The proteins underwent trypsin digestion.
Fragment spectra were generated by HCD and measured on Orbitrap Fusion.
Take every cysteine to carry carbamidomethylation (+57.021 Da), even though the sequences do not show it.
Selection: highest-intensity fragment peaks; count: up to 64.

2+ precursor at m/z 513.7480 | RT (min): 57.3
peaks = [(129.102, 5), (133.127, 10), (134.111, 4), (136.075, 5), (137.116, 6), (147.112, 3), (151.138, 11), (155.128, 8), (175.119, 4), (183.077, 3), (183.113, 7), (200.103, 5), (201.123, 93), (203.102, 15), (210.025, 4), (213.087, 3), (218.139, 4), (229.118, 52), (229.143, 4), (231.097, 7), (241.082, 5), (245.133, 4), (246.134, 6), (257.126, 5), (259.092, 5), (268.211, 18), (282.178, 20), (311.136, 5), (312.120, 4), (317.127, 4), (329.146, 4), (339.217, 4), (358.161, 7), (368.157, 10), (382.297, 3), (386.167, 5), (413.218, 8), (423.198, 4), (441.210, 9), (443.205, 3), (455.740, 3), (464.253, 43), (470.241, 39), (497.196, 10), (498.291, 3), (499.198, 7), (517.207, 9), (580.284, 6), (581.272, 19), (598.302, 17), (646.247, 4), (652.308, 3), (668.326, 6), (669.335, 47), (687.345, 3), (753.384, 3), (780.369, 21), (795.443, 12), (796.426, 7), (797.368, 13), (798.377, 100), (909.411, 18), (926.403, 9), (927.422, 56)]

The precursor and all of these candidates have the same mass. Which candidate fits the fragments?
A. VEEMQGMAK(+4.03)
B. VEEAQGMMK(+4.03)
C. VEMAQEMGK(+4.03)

Answer: B
b and y ion matches: 6 for A, 10 for B and 4 for C.

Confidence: very high, 99%
Labelled peaks:
- 133.127: y1-H2O
- 134.111: y1-NH3
- 151.138: y1
- 200.103: AQ internal
- 201.123: a2
- 229.118: b2
- 231.097: EE-CO internal
- 241.082: EE-H2O internal
- 257.126: AQG internal
- 259.092: EE internal
- 282.178: y2
- 311.136: EAQ-H2O internal
- 317.127: QGM internal
- 329.146: EAQ internal
- 358.161: b3
- 386.167: EAQG internal
- 413.218: y3
- 470.241: y4
- 581.272: y5-NH3
- 598.302: y5
- 652.308: y6-NH3
- 669.335: y6
- 780.369: y7-H2O
- 798.377: y7
- 909.411: y8-H2O
- 927.422: y8